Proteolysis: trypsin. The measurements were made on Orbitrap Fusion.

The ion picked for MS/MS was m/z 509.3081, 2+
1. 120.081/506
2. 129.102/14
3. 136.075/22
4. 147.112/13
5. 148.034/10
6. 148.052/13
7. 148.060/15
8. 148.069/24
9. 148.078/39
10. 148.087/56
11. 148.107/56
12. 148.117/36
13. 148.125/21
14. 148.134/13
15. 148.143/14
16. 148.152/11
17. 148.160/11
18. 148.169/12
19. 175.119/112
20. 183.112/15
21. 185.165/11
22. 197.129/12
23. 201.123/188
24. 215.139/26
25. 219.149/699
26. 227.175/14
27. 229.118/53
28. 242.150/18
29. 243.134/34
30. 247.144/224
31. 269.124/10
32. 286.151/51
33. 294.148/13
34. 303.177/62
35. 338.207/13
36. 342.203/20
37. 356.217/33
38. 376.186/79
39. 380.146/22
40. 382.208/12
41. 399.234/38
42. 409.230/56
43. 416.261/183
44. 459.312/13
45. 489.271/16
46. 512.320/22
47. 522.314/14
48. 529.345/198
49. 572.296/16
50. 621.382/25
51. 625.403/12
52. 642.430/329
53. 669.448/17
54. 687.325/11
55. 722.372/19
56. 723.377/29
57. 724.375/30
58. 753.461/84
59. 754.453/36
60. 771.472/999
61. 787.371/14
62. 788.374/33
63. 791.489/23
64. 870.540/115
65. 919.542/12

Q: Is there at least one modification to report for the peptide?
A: The answer is no.

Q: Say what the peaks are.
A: {"y1 +R": 175.119, "y2 +Q": 303.177, "y3 +L": 416.261, "y4 +L": 529.345, "y5 +L": 642.430, "y6 +E": 771.472, "y7 +V": 870.540, "b2 +FV": 247.144, "b3 +E": 376.186, "b4 +L": 489.271, "y2-NH3": 286.151, "y3-NH3": 399.234, "y4-NH3": 512.320, "y5-NH3": 625.403, "y6-H2O": 753.461, "a2": 219.149, "int(VE-CO)": 201.123, "int(EL-CO)": 215.139, "int(LL)": 227.175, "int(VE)": 229.118, "int(LQ)": 242.150, "int(EL)": 243.134, "int(ELL-H2O)": 338.207, "int(VEL)": 342.203, "int(ELL)": 356.217, "immonium F": 120.081}

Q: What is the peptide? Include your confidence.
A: FVELLLQR 0.99

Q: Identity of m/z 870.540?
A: The ion y7 gives the peak at m/z 870.540; it corresponds to the last 7 residues (VELLLQR), charge 1+.